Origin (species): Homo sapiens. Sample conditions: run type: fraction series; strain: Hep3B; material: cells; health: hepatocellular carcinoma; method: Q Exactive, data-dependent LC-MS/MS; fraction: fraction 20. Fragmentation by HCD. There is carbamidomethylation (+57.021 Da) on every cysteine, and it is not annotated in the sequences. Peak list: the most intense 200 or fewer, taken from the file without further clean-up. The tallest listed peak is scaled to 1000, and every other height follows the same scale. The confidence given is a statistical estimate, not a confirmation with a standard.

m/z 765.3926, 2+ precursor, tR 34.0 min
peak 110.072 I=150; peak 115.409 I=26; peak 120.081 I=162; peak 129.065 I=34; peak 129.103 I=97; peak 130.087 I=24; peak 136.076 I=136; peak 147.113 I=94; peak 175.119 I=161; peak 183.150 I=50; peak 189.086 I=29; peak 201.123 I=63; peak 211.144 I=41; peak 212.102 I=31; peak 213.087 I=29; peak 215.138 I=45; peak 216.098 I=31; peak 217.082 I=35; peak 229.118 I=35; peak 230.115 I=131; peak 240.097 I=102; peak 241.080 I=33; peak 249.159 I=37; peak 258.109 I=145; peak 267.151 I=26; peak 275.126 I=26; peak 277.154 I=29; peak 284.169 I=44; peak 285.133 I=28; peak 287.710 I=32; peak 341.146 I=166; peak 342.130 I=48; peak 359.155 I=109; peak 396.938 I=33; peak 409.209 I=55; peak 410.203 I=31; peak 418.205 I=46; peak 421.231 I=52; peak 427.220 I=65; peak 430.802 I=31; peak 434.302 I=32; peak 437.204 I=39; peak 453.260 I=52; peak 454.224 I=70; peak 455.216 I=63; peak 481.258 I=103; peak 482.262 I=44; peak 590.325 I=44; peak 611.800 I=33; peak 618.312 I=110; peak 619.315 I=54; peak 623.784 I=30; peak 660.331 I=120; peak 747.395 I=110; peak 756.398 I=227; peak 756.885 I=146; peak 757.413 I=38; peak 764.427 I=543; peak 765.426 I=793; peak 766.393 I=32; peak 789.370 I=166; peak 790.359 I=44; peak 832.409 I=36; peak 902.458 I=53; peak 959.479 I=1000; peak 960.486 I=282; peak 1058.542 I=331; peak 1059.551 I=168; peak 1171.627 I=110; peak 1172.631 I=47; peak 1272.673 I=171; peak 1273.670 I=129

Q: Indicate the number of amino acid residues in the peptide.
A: 13 amino acid residues.

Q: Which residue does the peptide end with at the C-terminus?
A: Arginine, i.e. R.

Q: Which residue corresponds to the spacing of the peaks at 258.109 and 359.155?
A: Observed 101.046, residue mass 101.048, matched to threonine (T).

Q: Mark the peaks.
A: [(175.119, "y1 +R"), (418.205, "y3 +NE"), (660.331, "y5 +LE"), (789.370, "y6 +E"), (902.458, "y7 +L"), (959.479, "y8 +G"), (1058.542, "y9 +V"), (1171.627, "y10 +L"), (1272.673, "y11 +T"), (258.109, "b2 +QE"), (359.155, "b3 +T"), (240.097, "b2-H2O"), (241.080, "b2-NH3"), (341.146, "b3-H2O"), (342.130, "b3-NH3"), (454.224, "b4-H2O"), (455.216, "b4-NH3"), (230.115, "a2"), (756.398, "precursor-H2O 2+"), (756.885, "precursor-NH3 2+"), (215.138, "int. TL"), (960.486, "y8 isotope"), (1059.551, "y9 isotope"), (1172.631, "y10 isotope"), (1273.670, "y11 isotope")]

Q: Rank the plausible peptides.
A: QETLVGLELENER - near certain

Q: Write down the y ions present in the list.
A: y1, y3, y5, y6, y7, y8, y9, y10 and y11.

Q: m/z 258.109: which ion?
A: The identity of the m/z 258.109 peak is b2: the first 2 residues (QE), charge 1+.